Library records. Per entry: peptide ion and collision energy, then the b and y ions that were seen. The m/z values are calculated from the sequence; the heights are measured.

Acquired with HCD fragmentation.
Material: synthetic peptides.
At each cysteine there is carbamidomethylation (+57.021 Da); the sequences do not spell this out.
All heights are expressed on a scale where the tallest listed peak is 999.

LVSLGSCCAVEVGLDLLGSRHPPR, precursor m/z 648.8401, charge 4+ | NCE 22
mz 175.119 intensity 10 = y1
mz 213.160 intensity 321 = b2
mz 300.192 intensity 83 = b3
mz 344.874 intensity 15 = y9^3
mz 413.276 intensity 33 = b4
mz 470.297 intensity 14 = b5
mz 472.941 intensity 35 = y13^3
mz 515.955 intensity 21 = y14^3
mz 516.807 intensity 24 = y9^2
mz 548.978 intensity 32 = y15^3
mz 557.329 intensity 12 = b6
mz 574.320 intensity 68 = y10^2
mz 626.000 intensity 21 = y17^3
mz 659.373 intensity 363 = y12^2
mz 679.344 intensity 56 = y18^3
mz 708.354 intensity 106 = y19^3
mz 708.907 intensity 175 = y13^2
mz 727.362 intensity 437 = y20^3
mz 765.056 intensity 147 = y21^3
mz 773.428 intensity 336 = y14^2
mz 794.067 intensity 999 = y22^3
mz 822.963 intensity 134 = y15^2
mz 827.090 intensity 37 = y23^3
mz 858.481 intensity 55 = y16^2
mz 938.497 intensity 53 = y17^2
mz 948.428 intensity 57 = b9
mz 1047.496 intensity 16 = b10
mz 1090.539 intensity 64 = y20^2
mz 1176.539 intensity 32 = b11

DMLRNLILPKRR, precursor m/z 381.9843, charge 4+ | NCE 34
mz 175.119 intensity 484 = y1
mz 247.075 intensity 41 = b2
mz 278.688 intensity 334 = y4^2
mz 331.220 intensity 20 = y2
mz 335.230 intensity 354 = y5^2
mz 337.226 intensity 20 = y8^3
mz 389.260 intensity 202 = y9^3
mz 391.772 intensity 197 = y6^2
mz 426.954 intensity 999 = y10^3
mz 448.314 intensity 47 = y7^2
mz 470.634 intensity 125 = y11^3
mz 505.335 intensity 91 = y8^2
mz 516.260 intensity 46 = b4
mz 556.368 intensity 146 = y4
mz 630.303 intensity 55 = b5
mz 669.452 intensity 19 = y5
mz 743.387 intensity 21 = b6

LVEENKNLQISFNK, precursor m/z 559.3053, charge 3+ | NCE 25
mz 147.113 intensity 11 = y1
mz 213.160 intensity 214 = b2
mz 248.132 intensity 2 = y4^2
mz 261.156 intensity 28 = y2
mz 304.674 intensity 8 = y5^2
mz 342.202 intensity 20 = b3
mz 357.195 intensity 2 = b6^2
mz 368.703 intensity 5 = y6^2
mz 408.224 intensity 19 = y3
mz 414.217 intensity 5 = b7^2
mz 425.245 intensity 7 = y7^2
mz 470.759 intensity 11 = b8^2
mz 471.245 intensity 11 = b4
mz 495.256 intensity 100 = y4
mz 534.788 intensity 17 = b9^2
mz 546.314 intensity 10 = y9^2
mz 585.288 intensity 2 = b5
mz 591.330 intensity 7 = b10^2
mz 603.336 intensity 72 = y10^2
mz 608.340 intensity 111 = y5
mz 667.857 intensity 112 = y11^2
mz 713.383 intensity 10 = b6
mz 732.378 intensity 999 = y12^2
mz 736.399 intensity 51 = y6
mz 781.912 intensity 172 = y13^2
mz 827.426 intensity 30 = b7
mz 849.483 intensity 15 = y7
mz 940.510 intensity 13 = b8
mz 963.526 intensity 28 = y8
mz 1068.568 intensity 13 = b9
mz 1091.621 intensity 5 = y9
mz 1205.664 intensity 2 = y10

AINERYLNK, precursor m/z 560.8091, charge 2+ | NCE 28
mz 147.113 intensity 493 = y1
mz 185.128 intensity 431 = b2
mz 261.156 intensity 582 = y2
mz 299.171 intensity 102 = b3
mz 347.206 intensity 12 = y5^2
mz 374.193 intensity 17 = b6^2
mz 374.240 intensity 88 = y3
mz 411.727 intensity 8 = y6^2
mz 428.214 intensity 28 = b4
mz 430.735 intensity 12 = b7^2
mz 468.749 intensity 547 = y7^2
mz 487.756 intensity 28 = b8^2
mz 525.291 intensity 364 = y8^2
mz 537.303 intensity 88 = y4
mz 584.315 intensity 164 = b5
mz 693.404 intensity 144 = y5
mz 747.378 intensity 202 = b6
mz 822.447 intensity 149 = y6
mz 860.462 intensity 652 = b7
mz 936.490 intensity 999 = y7
mz 974.505 intensity 564 = b8
mz 1049.574 intensity 19 = y8